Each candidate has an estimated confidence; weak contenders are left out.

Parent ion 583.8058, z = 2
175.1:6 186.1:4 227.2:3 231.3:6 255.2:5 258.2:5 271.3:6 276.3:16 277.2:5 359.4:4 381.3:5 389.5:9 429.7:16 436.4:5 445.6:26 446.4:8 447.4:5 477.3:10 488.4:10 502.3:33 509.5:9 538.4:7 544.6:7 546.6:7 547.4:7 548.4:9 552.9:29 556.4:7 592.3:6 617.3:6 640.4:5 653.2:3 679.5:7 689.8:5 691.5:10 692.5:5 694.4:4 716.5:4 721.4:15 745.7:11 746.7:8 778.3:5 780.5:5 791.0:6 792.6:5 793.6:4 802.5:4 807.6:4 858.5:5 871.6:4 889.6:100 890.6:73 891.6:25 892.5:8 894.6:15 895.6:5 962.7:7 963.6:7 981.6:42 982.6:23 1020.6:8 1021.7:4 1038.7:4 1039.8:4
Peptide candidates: {"K[Carbamidomethyl]SNYEVLEK": "possible", "[Carbamidomethyl]-KSNYEVLEK": "unlikely"}
Same sequence; the site is what is uncertain.
Protein match: Focal adhesion kinase 1 (PTK2, Q05397); Position in protein: 191-199; Protein's organism: Homo sapiens; Observed mass: 1165.597 Da
Fragment annotation, taking the likeliest candidate: b2-H2O 255.2; y2-H2O 258.2; y2 276.3; a3 359.4; y3 389.5; y4 488.4; b5 679.5; y6 780.5; b7 891.6; b7 13C 892.5; y7 894.6; y7 13C 895.6; y8 981.6; y8 13C 982.6; b8 1020.6; b8 13C 1021.7

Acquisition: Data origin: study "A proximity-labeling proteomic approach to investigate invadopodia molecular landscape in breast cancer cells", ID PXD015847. The sample derives from Homo sapiens. Experimental condition: strain: MDA-MB-231; material: cells; extract: avidin pulldown of biotinylated proteins. The protease used was trypsin. Run on LTQ Orbitrap Velos. Fragment masses are of low resolution, good to about 0.5 m/z.